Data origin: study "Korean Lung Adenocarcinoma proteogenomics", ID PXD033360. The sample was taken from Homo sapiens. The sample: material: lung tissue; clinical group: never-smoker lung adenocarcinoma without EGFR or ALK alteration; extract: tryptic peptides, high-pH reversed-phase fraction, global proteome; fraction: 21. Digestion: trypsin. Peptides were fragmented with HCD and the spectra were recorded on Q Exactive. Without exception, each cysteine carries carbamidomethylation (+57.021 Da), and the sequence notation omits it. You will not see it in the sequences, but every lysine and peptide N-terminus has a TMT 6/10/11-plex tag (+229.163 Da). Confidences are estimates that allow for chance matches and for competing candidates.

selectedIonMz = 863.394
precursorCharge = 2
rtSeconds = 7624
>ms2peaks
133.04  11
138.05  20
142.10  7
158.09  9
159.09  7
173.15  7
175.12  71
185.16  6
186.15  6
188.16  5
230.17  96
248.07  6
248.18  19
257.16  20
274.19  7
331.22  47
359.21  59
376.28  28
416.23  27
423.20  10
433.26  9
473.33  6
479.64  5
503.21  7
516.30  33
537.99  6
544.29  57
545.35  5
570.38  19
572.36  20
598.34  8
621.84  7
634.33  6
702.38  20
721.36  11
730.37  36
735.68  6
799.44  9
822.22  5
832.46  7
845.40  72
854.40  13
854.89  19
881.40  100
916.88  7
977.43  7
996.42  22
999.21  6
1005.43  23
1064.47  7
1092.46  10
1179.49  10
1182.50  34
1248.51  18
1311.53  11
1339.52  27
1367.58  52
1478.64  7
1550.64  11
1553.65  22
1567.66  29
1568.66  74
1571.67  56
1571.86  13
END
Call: EGQWDCSSCLVR
Confidence: 0.99
Alternatives: none found
Chemical formula: C68[13C]4H113N20[15N]O24S2
Taxon: Homo sapiens
Order not shown by the fragments: none
Fragment assignments:
| m/z | ion |
|---|---|
| 881.40 | y7 |
| 230.17 | tag ion |
| 845.40 | b5 |
| 175.12 | y1 |
| 359.21 | b1 |
| 544.29 | b3 |
| 1367.58 | y11 |
| 331.22 | a1 |
| 730.37 | b4 |
| 1182.50 | y9 |
| 516.30 | a3 |
| 416.23 | b2 |
| 1339.52 | b9 |
| 1005.43 | b6 |
| 996.42 | y8 |
| 257.16 | y2-17 |
| 702.38 | a4 |
| 854.89 | parent-17^2 |
| 854.40 | parent-18^2 |
| 1311.53 | a9 |
| 133.04 | C(cam) immonium |
| 721.36 | y6 |
| 1179.49 | b8 |
| 1092.46 | b7 |
| 158.09 | y1-17 |
| 1064.47 | a7 |
| 159.09 | W immonium |
| 274.19 | y2 |
| 977.43 | a6 |
| 634.33 | y5 |
| 248.07 | internal-CS |